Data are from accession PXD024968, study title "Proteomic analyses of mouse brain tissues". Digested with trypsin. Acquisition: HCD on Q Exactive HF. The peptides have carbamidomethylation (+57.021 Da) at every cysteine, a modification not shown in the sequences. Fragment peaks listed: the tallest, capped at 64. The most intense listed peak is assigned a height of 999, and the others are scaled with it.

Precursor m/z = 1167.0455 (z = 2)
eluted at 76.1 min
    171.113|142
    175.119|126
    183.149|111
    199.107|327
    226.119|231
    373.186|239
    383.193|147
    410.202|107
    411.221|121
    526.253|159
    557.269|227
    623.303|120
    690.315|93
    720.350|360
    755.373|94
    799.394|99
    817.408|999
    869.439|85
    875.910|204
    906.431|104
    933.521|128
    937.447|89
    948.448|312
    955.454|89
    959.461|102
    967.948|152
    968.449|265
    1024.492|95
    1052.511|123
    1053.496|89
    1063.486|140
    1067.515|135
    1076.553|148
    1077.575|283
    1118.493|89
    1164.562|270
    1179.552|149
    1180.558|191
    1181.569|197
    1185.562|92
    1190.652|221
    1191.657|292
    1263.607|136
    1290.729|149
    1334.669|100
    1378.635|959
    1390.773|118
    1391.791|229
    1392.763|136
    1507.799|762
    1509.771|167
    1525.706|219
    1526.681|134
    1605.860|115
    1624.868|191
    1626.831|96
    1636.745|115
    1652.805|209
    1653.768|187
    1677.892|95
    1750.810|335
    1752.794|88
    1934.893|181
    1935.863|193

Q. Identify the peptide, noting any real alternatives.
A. AEPTPSPQFPFADMPPPDTYK
Confidence in the match: confident

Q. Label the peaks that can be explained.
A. y7 at 817.408, y12 at 1378.635, y6 at 720.350, y15 at 1750.810, int(PT) at 199.107, y8 at 948.448, y17^2 iso1 at 968.449, int(PQF) at 373.186, int(PQ) at 226.119, int(PSPQF) at 557.269, y13 at 1525.706, y15^2 at 875.910, b11-18 at 1181.569, y14 at 1653.768, y17 at 1934.893, y4 at 526.253, y17^2 at 967.948, int(PTPS) at 383.193, int(PT-28) at 171.113, y9 at 1063.486, b10 at 1052.511, y3 at 411.221, y5 at 623.303, y14-17 at 1636.745, int(PSPQ) at 410.202, y7-18 at 799.394, b9-18 at 937.447, b9 at 955.454

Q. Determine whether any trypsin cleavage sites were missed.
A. Missed sites: 0.

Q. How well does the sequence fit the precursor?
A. The calculated value is m/z 1167.0434, and the resulting error is +1.8 ppm.

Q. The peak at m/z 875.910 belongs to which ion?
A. The peak at m/z 875.910 is y15^2: the last 15 residues (PQFPFADMPPPDTYK), charge 2+.